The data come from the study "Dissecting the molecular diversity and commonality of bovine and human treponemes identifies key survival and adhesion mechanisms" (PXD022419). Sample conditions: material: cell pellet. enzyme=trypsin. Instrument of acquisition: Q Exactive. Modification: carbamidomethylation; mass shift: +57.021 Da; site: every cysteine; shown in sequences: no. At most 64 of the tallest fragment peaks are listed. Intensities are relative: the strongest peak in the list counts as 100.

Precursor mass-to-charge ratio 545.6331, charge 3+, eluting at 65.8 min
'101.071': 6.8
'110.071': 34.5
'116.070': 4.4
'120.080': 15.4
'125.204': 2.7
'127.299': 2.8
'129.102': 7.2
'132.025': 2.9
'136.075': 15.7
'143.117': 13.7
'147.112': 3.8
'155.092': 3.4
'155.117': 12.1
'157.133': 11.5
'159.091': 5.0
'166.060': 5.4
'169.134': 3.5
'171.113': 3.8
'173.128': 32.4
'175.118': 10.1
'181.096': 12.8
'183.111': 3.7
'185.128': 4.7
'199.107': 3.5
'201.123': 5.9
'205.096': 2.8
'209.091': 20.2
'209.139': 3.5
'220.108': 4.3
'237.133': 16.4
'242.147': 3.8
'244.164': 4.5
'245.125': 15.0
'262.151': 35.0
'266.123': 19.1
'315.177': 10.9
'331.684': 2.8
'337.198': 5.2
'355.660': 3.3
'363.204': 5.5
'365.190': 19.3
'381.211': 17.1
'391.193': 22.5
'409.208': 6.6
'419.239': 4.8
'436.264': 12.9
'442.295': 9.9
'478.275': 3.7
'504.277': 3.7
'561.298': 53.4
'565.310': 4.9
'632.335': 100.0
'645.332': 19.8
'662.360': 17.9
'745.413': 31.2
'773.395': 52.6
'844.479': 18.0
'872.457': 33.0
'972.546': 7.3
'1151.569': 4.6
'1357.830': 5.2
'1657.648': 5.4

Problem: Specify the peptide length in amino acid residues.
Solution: 15 residues in total.

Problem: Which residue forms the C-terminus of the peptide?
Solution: It is arginine (R).

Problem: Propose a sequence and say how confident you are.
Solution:
1. EPSIVHQVLAGLESR: 0.99

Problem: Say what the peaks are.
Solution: 101.071 Q immonium; 110.071 H immonium; 143.117 int. GL-28; 157.133 int. LA-28; 171.113 int. GL; 173.128 int. SI-28; 175.118 y1; 183.111 int. SI-18; 185.128 int. LA; 199.107 a2; 201.123 int. SI; 209.091 b2-18; 209.139 int. VH-28; 237.133 int. VH; 242.147 int. LAG; 245.125 y2-17; 262.151 y2; 266.123 int. HQ; 365.190 int. VHQ; 391.193 y3; 409.208 b4-18; 478.275 int. IVHQ; 504.277 y4; 561.298 y5; 632.335 y6; 645.332 b6-18; 662.360 int. PSIVHQ; 745.413 y7; 773.395 b7-18; 844.479 y8; 872.457 b8-18; 972.546 y9

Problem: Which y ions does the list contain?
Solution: y1, y2, y3, y4, y5, y6, y7, y8 and y9.

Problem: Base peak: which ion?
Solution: The identity of the m/z 632.335 peak is y6: the last 6 residues (AGLESR), charge 1+.